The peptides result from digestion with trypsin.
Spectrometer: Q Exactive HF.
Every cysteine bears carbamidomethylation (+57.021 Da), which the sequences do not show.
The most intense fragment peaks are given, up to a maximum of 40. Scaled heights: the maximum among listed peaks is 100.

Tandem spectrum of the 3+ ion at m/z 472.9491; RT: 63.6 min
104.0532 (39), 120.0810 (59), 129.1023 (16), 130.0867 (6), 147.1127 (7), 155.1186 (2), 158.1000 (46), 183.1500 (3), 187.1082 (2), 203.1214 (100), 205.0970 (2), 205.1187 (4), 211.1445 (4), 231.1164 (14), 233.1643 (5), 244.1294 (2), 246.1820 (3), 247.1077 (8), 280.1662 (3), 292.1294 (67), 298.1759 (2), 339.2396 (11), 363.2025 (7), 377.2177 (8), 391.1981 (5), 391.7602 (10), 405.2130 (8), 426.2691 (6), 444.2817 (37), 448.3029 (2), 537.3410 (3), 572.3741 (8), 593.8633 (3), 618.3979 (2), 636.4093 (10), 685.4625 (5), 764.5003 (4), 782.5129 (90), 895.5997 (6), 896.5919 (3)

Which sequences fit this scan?
MVSGFIPLKPTVK - 99%

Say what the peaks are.
203.12 a2 | 782.51 y7 | 292.13 int SGF | 120.08 immonium F | 104.05 immonium M | 444.28 y4 | 129.10 y1-H2O | 231.12 b2 | 339.24 int PLK | 636.41 int PLKPTV | 391.76 y7++ | 572.37 y5 | 405.21 int SGFI | 147.11 y1 | 895.60 y8 | 426.27 y4-H2O | 130.09 y1-NH3 | 685.46 y6 | 391.20 int VSGF | 211.14 int IP | 764.50 y7-H2O | 183.15 int IP-CO | 246.18 y2 | 593.86 y11++ | 537.34 int PLKPT | 280.17 int PTV-H2O | 244.13 int VSG | 298.18 int PTV | 205.10 int GF | 187.11 int VS | 448.30 y8++

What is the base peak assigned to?
The peak at m/z 203.1214 is a2: the first 2 residues (MV), charge 1+, minus CO.

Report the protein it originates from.
Pregnancy zone protein (PZP, P20742), residues 1391 to 1403; number of other genes with the same peptide: 2.

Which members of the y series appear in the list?
y1, y2, y4, y5, y6, y7, y8 and y11.